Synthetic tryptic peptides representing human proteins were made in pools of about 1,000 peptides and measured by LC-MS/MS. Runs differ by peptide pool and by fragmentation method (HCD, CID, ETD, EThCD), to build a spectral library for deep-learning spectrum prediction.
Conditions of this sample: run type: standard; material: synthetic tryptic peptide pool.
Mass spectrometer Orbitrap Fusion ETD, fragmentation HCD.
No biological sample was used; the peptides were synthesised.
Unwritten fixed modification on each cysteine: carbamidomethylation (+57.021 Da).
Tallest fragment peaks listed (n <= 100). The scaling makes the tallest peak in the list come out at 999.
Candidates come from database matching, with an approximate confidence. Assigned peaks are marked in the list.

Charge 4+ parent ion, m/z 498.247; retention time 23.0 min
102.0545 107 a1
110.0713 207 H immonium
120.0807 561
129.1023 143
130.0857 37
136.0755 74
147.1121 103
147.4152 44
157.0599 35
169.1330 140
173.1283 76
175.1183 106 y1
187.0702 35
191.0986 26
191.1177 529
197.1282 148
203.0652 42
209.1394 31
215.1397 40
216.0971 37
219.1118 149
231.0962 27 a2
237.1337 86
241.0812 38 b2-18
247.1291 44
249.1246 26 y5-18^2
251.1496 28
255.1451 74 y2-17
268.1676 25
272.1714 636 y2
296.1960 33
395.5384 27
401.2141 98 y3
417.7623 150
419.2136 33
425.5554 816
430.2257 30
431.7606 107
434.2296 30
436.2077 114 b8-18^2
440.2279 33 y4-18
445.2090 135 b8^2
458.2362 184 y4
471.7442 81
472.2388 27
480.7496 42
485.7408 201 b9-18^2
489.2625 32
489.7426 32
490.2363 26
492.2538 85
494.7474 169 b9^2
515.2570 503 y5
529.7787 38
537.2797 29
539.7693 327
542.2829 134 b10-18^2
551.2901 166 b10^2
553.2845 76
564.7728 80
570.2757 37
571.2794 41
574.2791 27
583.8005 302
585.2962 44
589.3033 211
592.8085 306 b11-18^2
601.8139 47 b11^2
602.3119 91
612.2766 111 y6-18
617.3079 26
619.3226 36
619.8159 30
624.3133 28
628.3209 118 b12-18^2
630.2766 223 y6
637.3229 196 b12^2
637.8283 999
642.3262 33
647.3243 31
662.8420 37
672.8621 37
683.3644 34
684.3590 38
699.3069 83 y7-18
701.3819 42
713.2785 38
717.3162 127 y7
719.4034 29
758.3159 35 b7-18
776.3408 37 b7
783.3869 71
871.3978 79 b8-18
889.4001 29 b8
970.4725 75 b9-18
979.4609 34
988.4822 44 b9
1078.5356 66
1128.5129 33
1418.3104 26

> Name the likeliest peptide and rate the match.
1) EEATAHHLVLTASDGGEPR [confident, 99%]

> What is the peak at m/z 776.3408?
m/z 776.3408 = b7; the first 7 residues (EEATAHH), charge 1+.

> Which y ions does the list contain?
y1, y2, y3, y4, y5, y6 and y7.